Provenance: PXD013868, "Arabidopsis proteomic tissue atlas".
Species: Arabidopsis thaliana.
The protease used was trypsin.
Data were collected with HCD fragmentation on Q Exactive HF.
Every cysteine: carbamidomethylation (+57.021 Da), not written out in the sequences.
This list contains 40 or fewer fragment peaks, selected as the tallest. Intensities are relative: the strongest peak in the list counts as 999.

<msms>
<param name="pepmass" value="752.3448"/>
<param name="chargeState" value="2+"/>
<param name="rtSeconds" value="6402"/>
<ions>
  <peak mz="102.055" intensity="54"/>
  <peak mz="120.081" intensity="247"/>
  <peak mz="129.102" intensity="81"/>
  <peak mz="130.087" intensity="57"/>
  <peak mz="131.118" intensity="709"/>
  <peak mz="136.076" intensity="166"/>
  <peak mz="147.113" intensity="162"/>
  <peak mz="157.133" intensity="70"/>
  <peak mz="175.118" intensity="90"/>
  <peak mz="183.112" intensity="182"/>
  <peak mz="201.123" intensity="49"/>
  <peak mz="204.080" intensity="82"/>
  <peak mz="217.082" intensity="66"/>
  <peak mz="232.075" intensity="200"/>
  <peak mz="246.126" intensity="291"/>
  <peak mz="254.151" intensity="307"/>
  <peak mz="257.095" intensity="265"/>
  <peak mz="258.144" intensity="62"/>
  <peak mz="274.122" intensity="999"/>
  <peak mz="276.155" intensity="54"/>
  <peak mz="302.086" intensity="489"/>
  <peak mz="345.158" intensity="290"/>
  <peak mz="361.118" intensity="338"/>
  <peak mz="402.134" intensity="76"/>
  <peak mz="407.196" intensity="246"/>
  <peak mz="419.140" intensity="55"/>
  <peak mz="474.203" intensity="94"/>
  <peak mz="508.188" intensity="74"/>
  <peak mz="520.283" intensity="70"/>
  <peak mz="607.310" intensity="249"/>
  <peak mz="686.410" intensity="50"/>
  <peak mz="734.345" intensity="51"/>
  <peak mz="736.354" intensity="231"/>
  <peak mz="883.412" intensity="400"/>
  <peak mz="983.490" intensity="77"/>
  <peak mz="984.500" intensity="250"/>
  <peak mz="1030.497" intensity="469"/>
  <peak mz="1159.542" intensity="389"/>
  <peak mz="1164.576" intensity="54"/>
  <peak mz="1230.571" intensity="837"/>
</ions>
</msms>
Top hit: LCAEFFESLMEK, probability 0.99
PTMs: only the fixed ones | Calculated mass: 1502.6785 Da | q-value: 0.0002 | Measured neutral mass: 1502.675 Da
Peak assignments: 274.122 b2+ | 1230.571 y10+ | 1030.497 y8+ | 883.412 y7+ | 1159.542 y9+ | 361.118 internal CAE | 246.126 a2+ | 345.158 b3+ | 607.310 y5+ | 120.081 immonium F | 407.196 y3+ | 736.354 y6+ | 232.075 internal CA | 183.112 internal SL-H2O | 147.113 y1+ | 474.203 b4+ | 204.080 internal CA-CO | 129.102 y1-H2O+ | 508.188 internal CAEF | 520.283 y4+ | 217.082 internal ES | 258.144 y2-H2O+ | 130.087 y1-NH3+ | 276.155 y2+ | 102.055 immonium E | 201.123 internal SL